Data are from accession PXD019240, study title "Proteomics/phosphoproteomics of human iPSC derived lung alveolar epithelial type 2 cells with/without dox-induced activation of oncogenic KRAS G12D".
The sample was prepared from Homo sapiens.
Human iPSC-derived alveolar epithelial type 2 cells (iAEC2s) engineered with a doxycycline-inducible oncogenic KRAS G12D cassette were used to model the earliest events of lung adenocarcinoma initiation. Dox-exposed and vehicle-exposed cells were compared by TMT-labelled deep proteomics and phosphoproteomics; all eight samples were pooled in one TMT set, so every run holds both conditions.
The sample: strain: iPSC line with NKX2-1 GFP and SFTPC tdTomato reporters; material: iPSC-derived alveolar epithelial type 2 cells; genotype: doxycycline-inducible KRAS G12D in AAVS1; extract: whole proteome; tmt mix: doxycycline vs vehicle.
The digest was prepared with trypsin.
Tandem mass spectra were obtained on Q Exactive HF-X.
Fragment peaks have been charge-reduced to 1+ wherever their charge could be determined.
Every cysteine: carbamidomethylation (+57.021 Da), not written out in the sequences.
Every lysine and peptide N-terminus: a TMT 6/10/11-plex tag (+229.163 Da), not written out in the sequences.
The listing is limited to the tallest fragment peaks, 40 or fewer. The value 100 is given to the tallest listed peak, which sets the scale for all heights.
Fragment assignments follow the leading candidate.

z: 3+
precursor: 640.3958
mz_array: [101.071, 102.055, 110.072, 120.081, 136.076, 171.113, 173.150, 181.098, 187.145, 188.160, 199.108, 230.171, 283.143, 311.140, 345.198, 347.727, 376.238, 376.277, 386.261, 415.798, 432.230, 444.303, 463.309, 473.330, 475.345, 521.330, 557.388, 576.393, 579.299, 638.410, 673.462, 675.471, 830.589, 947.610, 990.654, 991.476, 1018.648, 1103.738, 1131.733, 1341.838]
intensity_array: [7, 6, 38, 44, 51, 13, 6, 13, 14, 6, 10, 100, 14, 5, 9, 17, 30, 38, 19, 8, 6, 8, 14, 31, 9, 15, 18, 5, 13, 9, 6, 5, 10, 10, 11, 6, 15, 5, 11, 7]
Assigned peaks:
376.277: y1 +K
473.330: y2 +P
947.610: b4
1018.648: b5 +A
1131.733: b6 +L
990.654: a5
1103.738: a6
102.055: E immonium
120.081: F immonium
230.171: tag ion
Candidate peptides:
1. FVKNALWEPK [99%]
Modified residues: only the fixed ones
Calculated mass: 1918.1649 Da
Mass error: +0.4 ppm
Explained intensity: 41%
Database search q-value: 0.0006
Source protein: Nuclear nucleic acid-binding protein C1D (C1D, Q13901)
Protein positions: 117-126
Observed mass: 1918.166 Da
Residues the ladder does not order: F1-N4, W7-E8